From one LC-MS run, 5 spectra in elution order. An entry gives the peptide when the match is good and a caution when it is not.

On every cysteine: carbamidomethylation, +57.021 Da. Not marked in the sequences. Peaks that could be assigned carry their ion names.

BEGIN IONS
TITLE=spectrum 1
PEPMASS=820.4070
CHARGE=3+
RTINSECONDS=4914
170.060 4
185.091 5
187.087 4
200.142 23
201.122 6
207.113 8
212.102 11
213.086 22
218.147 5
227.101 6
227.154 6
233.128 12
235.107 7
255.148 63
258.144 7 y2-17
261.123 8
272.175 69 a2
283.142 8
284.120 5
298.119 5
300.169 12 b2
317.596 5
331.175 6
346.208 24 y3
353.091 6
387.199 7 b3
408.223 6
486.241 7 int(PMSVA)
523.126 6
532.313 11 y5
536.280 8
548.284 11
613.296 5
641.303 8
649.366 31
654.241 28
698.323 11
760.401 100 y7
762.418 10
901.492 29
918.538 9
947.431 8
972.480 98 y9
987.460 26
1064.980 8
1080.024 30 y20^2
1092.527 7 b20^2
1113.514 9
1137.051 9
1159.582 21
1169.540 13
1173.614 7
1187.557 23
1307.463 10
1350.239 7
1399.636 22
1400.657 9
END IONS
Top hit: WLSTDLRDGNQSLPDPMSVAQK with an M+1 precursor
Chance of being right: 90%
Could also be: none close
Modifications: none; Theoretical neutral mass: 2457.1958 Da; Precursor neutral mass: 2458.199 Da (M+1 peak)

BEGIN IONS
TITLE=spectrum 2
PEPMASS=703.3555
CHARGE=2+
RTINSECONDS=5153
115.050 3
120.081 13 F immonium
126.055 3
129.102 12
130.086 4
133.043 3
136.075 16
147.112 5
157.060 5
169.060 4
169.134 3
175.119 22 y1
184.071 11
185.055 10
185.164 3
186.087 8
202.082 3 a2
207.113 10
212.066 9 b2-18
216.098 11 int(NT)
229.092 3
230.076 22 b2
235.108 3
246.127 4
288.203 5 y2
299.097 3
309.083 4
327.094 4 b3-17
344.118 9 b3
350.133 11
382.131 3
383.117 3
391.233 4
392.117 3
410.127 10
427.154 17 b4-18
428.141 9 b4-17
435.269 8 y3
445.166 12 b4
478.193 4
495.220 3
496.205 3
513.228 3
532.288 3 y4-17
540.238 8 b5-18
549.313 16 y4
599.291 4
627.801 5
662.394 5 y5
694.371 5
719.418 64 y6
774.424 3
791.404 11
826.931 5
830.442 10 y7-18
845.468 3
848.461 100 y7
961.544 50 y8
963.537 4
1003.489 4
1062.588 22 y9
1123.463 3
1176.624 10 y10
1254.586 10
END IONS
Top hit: NN(+0.98)NTIEGLNFIR
Chance of being right: 55%
Could also be: N(+0.98)NNTIEGLNFIR [40%]
Same sequence; the site is what is uncertain.
Precursor neutral mass: 1404.696 Da

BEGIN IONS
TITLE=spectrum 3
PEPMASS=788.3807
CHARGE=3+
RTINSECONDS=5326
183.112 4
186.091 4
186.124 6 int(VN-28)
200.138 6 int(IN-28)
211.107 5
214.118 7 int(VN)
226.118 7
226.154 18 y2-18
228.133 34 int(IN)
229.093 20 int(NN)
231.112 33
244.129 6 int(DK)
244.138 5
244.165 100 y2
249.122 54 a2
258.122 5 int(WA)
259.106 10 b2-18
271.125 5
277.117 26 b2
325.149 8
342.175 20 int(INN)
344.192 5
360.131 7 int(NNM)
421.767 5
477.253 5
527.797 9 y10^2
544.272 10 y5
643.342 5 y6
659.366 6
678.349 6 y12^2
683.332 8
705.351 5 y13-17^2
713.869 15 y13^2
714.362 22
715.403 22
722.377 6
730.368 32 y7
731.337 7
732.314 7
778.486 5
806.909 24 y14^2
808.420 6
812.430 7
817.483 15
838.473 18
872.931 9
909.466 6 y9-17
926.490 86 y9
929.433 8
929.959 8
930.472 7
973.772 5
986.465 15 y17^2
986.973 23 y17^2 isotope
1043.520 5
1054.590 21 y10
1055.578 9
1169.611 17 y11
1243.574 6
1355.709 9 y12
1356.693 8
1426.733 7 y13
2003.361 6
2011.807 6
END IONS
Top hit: EFINNMWAWDKPVSVNGEPK with an M+2 precursor
Chance of being right: 85%
Could also be: EFIN(+0.98)NMWAWDKPVSVNGEPK with an M+1 precursor [10%]
The 1 Da shift has two readings: isotope or deamidation.
Modifications: none; Theoretical neutral mass: 2360.1260 Da; Precursor neutral mass: 2362.120 Da (M+2 peak)

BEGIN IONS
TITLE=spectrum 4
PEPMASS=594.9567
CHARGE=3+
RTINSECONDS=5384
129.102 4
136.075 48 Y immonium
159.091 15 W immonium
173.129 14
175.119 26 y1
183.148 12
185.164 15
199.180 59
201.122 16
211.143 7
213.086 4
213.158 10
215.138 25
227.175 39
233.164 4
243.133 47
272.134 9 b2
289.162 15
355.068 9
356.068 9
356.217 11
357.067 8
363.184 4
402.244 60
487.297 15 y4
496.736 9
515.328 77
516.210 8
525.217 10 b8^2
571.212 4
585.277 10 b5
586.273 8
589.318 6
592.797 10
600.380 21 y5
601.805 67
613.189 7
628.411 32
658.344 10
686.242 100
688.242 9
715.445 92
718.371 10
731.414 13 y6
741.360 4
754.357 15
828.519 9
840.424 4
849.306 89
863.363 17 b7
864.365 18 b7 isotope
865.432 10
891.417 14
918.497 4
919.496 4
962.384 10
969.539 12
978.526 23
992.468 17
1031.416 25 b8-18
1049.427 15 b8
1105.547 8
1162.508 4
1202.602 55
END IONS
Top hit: DRNAQYDWMLQALR with an M+3 precursor
Chance of being right: 80%
Could also be: none close
Precursor neutral mass: 1781.848 Da (M+3 peak)

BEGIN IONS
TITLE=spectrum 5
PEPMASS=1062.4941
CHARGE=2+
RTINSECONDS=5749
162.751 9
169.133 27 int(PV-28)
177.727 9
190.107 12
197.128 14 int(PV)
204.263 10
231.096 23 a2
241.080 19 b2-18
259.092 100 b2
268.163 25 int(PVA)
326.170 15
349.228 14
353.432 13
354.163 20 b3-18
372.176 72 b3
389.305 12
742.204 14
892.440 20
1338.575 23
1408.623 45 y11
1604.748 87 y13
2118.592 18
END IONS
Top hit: EELFPVAYTTEEEQYFK with an M+1 precursor
Chance of being right: 90%
Could also be: none close
Modifications: none; Theoretical neutral mass: 2121.9783 Da; Precursor neutral mass: 2122.974 Da (M+1 peak)

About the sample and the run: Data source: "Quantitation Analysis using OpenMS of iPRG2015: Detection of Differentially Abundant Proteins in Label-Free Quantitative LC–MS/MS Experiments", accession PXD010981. Sample origin: Saccharomyces cerevisiae. Benchmark study testing how statistical analysis affects the detection of differentially abundant proteins in label-free LC-MS/MS. Four samples with a constant yeast tryptic digest background were spiked with six proteins at different known amounts, and each sample was analysed in three acquisitions. This project holds the OpenMS analysis exported to mzTab. Sample details: strain: S288c (ATCC 204508); material: tryptic digest of whole cells with spiked-in protein digests; spike-in mixture: sample 1. The digest was prepared with trypsin. Precursors were fragmented using HCD; instrument: Q Exactive.